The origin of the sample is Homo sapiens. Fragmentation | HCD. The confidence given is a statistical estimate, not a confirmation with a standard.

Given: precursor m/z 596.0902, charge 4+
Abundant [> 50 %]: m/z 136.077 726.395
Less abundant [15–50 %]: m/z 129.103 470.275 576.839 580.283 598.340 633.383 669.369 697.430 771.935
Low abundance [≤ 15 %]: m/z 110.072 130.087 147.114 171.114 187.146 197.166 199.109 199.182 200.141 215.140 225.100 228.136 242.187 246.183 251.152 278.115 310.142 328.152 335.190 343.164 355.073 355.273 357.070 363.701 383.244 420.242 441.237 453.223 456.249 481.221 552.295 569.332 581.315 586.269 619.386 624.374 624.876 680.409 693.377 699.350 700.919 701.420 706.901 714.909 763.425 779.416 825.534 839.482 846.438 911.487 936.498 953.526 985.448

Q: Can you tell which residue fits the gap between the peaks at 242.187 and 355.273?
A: The separation is 113.086, consistent with leucine or isoleucine (L/I) at residue mass 113.084.

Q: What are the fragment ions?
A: y1+ +K 147.114, y2+ +V 246.183, y3+ +H 383.244, y4+ +S 470.275, y5+ +Q 598.340, y6+ +A 669.369, y6++ 335.190, y7+ +G 726.395, y7++ 363.701, y8+ +L 839.482, y8++ 420.242, y9+ +N 953.526, b2+ +KI 242.187, b3+ +I 355.273, b6+ +NEV 697.430, b7+ +K 825.534, b10++ +PTE 576.839, b11++ +I 633.383, b12++ +Y 714.909, b13++ +N 771.935, y1-H2O+ 129.103, y1-NH3+ 130.087, y5-NH3+ 581.315, y9-NH3+ 936.498, b6-NH3+ 680.409, b11-H2O++ 624.374, b13-NH3++ 763.425, internal LG 171.114, internal PT 199.109, internal IN-CO 200.141, internal SH 225.100, internal IN 228.136, internal YN 278.115, internal PTE-H2O 310.142, internal PTE 328.152, internal NEV 343.164, internal PTEI 441.237, internal INEV 456.249, imm(H) 110.072, imm(Y) 136.077, b11-H2O++ M+1 624.876

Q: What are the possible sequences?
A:
#1 KIINEVKPTEIYNLGAQSHVK (confidence 99%)

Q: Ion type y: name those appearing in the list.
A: y1, y2, y3, y4, y5, y6, y7, y8 and y9.